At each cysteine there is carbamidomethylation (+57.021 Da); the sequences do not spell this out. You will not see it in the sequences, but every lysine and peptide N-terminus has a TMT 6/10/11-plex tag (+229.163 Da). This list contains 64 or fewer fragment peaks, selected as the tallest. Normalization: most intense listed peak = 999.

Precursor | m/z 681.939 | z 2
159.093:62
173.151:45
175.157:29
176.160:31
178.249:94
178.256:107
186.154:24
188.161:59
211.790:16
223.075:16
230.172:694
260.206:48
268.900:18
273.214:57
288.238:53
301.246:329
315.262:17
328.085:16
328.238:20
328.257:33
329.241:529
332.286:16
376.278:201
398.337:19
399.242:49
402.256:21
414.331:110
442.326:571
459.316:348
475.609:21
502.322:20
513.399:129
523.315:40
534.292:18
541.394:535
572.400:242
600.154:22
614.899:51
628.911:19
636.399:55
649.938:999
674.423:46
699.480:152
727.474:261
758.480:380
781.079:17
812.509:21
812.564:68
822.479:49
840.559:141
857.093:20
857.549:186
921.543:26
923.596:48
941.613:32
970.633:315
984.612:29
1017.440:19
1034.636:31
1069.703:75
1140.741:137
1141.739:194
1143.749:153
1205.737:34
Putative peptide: VLVWLM(+15.99)K (confidence 99%)
Modified residues: oxidation on M6
Bonds covered: 6 of 6
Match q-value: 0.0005
From protein: HAD superfamily (Subfamily IIIA) phosphatase, TIGR01668 (Dhaf_3538, B8FQ95)
Protein positions: 157-163
Organism: Desulfitobacterium hafniense
Observed mass: 1361.863 Da
Residues the ladder does not order: none
Labelled peaks: 376.278 -> y1+; 523.315 -> y2+; 636.399 -> y3+; 822.479 -> y4+; 921.543 -> y5+; 1034.636 -> y6+; 329.241 -> b1+; 442.326 -> b2+; 541.394 -> b3+; 727.474 -> b4+; 840.559 -> b5+; 459.316 -> y2-CH4SO+; 572.400 -> y3-CH4SO+; 758.480 -> y4-CH4SO+; 857.549 -> y5-CH4SO+; 970.633 -> y6-CH4SO+; 923.596 -> b6-CH4SO+; 301.246 -> a1+; 414.331 -> a2+; 513.399 -> a3+; 699.480 -> a4+; 812.564 -> a5+; 649.938 -> parent-CH4SO++; 399.242 -> int(LVW); 159.093 -> Imm-W; 230.172 -> cleaved tag

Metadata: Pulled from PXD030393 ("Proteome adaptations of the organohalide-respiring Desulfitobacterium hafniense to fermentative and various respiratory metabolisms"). Organism: Desulfitobacterium hafniense DCB-2. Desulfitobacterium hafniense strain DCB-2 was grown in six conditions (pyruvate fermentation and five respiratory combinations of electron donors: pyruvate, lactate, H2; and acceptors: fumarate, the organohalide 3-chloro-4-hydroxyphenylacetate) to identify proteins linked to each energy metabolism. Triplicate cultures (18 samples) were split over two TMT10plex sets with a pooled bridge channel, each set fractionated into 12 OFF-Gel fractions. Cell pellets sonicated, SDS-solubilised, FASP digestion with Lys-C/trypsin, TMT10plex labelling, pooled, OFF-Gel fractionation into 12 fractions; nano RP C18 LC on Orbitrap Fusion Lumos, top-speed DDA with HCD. The protein sample was treated with trypsin for digestion. The spectra come from Orbitrap Fusion Lumos, and fragmentation was by HCD.